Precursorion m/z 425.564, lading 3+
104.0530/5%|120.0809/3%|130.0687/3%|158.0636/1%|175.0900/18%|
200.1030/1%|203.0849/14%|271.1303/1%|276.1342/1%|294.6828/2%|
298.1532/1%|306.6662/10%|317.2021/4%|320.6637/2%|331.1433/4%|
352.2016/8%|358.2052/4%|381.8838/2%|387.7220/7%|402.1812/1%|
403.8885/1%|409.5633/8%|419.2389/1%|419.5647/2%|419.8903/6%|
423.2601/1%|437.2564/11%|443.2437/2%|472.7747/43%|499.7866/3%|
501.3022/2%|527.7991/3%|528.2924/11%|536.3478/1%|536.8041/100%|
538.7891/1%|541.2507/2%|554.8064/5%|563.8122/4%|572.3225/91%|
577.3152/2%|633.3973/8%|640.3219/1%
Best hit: MAQAVWSRLGR - confident
Monoisotopic mass: 1273.6714 Da
Intensity explained: 81%
Bonds covered: 6 of 10
Precursor neutral mass: 1273.670 Da
Stretches of unproven order: S7-R11
Ion assignments: y9++ at 536.8041, y10++ at 572.3225, y8++ at 472.7747, a2 at 175.0900, b2 at 203.0849, y7++ at 437.2564, y9-NH3++ at 528.2924, y6++ at 387.7220, prec-NH3+++ at 419.8903, imm. M at 104.0530, b3 at 331.1433, y9+++ at 358.2052, y10-NH3++ at 563.8122, y9-H2O++ at 527.7991, prec-H2O+++ at 419.5647, y5++ at 294.6828, y10+++ at 381.8838, b4 at 402.1812, AQ internal at 200.1030

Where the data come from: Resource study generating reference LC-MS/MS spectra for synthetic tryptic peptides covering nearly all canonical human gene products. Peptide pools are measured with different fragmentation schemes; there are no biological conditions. The sample: run type: standard. Fragmentation was carried out by HCD. Origin: chemical peptide synthesis.